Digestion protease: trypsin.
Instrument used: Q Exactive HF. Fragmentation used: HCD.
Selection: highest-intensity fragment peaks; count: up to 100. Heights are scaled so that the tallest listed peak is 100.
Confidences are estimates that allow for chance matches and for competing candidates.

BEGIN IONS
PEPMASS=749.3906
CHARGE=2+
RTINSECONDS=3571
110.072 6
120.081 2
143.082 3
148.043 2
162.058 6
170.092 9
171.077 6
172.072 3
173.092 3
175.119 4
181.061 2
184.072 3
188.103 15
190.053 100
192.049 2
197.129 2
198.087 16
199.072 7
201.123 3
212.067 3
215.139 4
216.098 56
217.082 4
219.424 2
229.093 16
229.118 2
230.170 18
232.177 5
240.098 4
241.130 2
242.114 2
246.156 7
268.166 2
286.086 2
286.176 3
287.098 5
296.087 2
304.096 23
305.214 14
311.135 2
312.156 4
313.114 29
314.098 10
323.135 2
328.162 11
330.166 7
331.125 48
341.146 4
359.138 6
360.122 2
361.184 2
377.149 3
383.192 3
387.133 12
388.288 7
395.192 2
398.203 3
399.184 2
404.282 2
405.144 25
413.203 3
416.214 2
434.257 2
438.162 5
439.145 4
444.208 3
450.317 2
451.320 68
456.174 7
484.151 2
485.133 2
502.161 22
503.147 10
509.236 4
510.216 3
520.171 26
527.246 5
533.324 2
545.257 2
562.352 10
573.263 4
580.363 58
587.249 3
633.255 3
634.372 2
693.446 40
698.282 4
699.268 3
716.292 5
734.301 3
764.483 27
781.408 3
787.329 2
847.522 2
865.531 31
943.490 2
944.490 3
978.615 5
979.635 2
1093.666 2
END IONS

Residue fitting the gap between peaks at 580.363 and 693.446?
Subtraction gives 113.083, which matches the residue mass of leucine or isoleucine (L/I) (113.084).

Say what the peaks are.
a_1 = 162.058; internal-TA = 173.092; internal-NT-CO = 188.103; b_1 = 190.053; internal-IT-H2O = 197.129; internal-NT-H2O = 198.087; internal-TD-H2O = 199.072; internal-DI-CO = 201.123; internal-IT = 215.139; internal-NT = 216.098; internal-TD = 217.082; internal-DI = 229.118; b_2-CH4SO = 240.098; internal-ITA-H2O = 268.166; b_2-H2O = 286.086; internal-ITA = 286.176; b_2 = 304.096; intact tag = 305.214; internal-TDI-H2O = 312.156; internal-NTD-H2O = 313.114; internal-TDI = 330.166; internal-NTD = 331.125; b_3-CH4SO = 341.146; a_3 = 377.149; b_3-H2O = 387.133; b_3 = 405.144; internal-NTDI = 444.208; y_1 = 451.320; b_4-CH4SO = 456.174; b_4-H2O = 502.161; b_4-NH3 = 503.147; b_4 = 520.171; y_2-H2O = 562.352; y_2 = 580.363; b_5 = 633.255; y_3 = 693.446; b_6-H2O = 716.292; b_6 = 734.301; y_4 = 764.483; b_7-H2O = 787.329; y_5-H2O = 847.522; y_5 = 865.531; y_6 = 978.615

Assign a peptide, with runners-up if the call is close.
(+42.01)-M(+15.99)NTDITALEK(+304.21)
Estimated confidence: firm

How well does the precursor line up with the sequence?
From the calculated m/z, 749.3931, an error of -3.4 ppm follows.

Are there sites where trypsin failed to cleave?
No missed cleavages.

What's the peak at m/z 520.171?
The signal at m/z 520.171 is annotated b_4: the first 4 residues (MNTD), charge 1+.

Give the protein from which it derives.
(thale cress) hypothetical protein (AT9943_LOCUS15790, A0A7G2EYR3), residues 116 to 125 (other genes whose proteins hold it: 3).